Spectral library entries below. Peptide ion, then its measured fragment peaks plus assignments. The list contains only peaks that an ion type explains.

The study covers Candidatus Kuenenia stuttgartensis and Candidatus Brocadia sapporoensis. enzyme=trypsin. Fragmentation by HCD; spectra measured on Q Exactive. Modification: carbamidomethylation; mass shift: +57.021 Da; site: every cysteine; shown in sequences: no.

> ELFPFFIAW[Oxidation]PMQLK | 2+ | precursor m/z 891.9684
```text
120.0807[100] Imm-F
129.1020[12] y1-H2O
130.0861[5] y1-NH3
147.1124[7] y1
159.0914[5] Imm-W
201.1051[6] internal-PM-CO
215.1384[84] a2
217.1329[86] internal-FP-CO
225.1226[19] b2-H2O
229.0997[9] internal-PM
233.1641[8] internal-LF-CO
242.1490[6] internal-QL
243.1332[48] b2
245.1277[88] internal-FP
260.1056[4] internal-MQ
260.1962[9] y2
261.1590[5] internal-LF
267.1484[5] internal-FF-CO
295.1432[10] internal-FF
357.1580[47] internal-PMQ
370.2439[5] y3-H2O
371.2278[12] y3-NH3
372.1906[5] b3-H2O
388.2542[11] y3
390.2006[4] b3
392.1956[58] internal-FPF
470.2421[17] internal-PMQL
505.2798[16] internal-LFPF
519.2949[7] y4
576.3164[11] internal-PFFIA
599.3192[4] y5-NH3
616.3473[83] y5
634.3222[4] b5
778.3908[6] internal-PFFIAW[Oxidation]
818.4204[11] y6
889.4570[13] y7
1002.5414[10] y8
1149.6082[10] y9
1296.6774[4] y10
1393.7314[5] y11
```
ID confidence: 90%
Alternative assignments: ELFPFFIAWPM[Oxidation]QLK [10%]